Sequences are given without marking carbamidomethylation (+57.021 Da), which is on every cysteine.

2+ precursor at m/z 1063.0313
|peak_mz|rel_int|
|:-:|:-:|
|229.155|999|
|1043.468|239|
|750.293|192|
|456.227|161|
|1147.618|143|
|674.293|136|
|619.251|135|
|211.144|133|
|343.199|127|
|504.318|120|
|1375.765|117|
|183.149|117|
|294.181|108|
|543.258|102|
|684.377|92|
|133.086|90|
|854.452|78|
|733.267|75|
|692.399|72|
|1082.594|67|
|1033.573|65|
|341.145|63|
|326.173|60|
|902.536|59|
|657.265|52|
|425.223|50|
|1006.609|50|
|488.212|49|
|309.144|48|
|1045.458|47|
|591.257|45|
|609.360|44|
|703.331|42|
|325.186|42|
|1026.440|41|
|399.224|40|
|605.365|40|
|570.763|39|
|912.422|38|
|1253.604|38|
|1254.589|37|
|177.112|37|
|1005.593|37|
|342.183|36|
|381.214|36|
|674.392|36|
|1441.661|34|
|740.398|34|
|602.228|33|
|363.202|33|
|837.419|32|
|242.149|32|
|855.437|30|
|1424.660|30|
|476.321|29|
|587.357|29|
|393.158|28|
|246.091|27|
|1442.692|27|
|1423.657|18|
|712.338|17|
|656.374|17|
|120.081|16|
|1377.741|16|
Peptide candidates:
1. MPENFMPPVPITSPIMNPL, 90%
Mods: none
Elemental formula: C97H153N21O26S3
Calculated monoisotopic mass: 2124.0458 Da
Protein match: Protein transport protein Sec31A (SEC31A, O94979)
Position in protein: 1010-1028
Taxon: Homo sapiens
Measured neutral mass: 2124.048 Da
Order not shown by the fragments: M1-F5, P7-V9, P10-I11, T12-S13, P14-M16, P18-L19
Fragment matches:
120.081,F immonium
211.144,y2-H2O
229.155,y2
246.091,internal MN
294.181,internal PPV
325.186,y3-H2O
326.173,y3-NH3
341.145,internal PEN
342.183,internal PIM
343.199,y3
393.158,internal NFM
399.224,internal PITS
425.223,internal MPPV
456.227,y4-H2O
488.212,internal PENF
504.318,internal PPVPI
591.257,a5
602.228,b5-NH3
605.365,internal PPVPIT
609.360,internal PITSPI
619.251,b5
684.377,y6
733.267,b6-NH3
750.293,b6
854.452,y8-H2O
855.437,y8-NH3
1026.440,b9-NH3
1043.468,b9
1082.594,y10
1253.604,b11
1375.765,y13
1423.657,b13-H2O
1424.660,b13-NH3

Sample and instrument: Species of origin: Homo sapiens. Fragmentation = HCD.